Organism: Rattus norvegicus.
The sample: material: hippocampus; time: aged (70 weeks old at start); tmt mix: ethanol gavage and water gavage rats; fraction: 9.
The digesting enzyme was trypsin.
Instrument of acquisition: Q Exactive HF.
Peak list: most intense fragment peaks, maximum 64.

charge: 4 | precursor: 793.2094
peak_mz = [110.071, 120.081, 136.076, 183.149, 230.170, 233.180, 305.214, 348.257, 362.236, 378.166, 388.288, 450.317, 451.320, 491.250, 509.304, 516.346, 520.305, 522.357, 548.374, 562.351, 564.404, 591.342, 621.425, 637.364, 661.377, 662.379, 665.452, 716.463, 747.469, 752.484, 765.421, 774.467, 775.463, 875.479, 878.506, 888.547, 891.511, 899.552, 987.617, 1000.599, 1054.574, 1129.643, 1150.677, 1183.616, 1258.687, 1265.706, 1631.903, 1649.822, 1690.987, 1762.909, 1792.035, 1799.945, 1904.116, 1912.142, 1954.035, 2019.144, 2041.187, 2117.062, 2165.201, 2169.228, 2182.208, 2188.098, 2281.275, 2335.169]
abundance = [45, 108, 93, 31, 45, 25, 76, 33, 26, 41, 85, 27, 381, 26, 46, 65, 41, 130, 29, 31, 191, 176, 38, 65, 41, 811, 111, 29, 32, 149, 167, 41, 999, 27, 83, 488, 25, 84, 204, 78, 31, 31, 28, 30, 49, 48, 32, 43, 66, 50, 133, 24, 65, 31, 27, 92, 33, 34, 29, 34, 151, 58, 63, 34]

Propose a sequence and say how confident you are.
* [+304.2071]-GSAAAIIVYDITK[+304.2071]EETFSTLK[+304.2071] [confident]

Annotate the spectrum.
451.320 [y1], 564.404 [y2], 665.452 [y3], 752.484 [y4], 899.552 [y5], 1000.599 [y6], 1129.643 [y7], 1258.687 [y8], 1690.987 [y9], 1792.035 [y10], 362.236 [b1], 520.305 [b3], 591.342 [b4], 662.379 [b5], 775.463 [b6], 888.547 [b7], 987.617 [b8], 1150.677 [b9], 1265.706 [b10], 1912.142 [b13], 2041.187 [b14], 2165.201 [y13-H2O], 747.469 [a6], 378.166 [internal VYD], 491.250 [internal IVYD], 562.351 [internal K[+304.2071]E], 120.081 [Imm-F], 136.076 [Imm-Y], 305.214 [tag ion]

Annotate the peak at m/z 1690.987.
What appears at m/z 1690.987 is y9, namely the last 9 residues (KEETFSTLK), charge 1+.

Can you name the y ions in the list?
y1, y2, y3, y4, y5, y6, y7, y8, y9 and y10.

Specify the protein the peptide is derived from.
RAB22A, member RAS oncogene family (Predicted), isoform CRA_b (Rab22a, A0A9K3Y893), residues 77 to 97; the same sequence is also encoded elsewhere (other genes: 1).

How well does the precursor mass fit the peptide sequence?
The theoretical m/z is 793.2099, which gives an error of -0.6 ppm.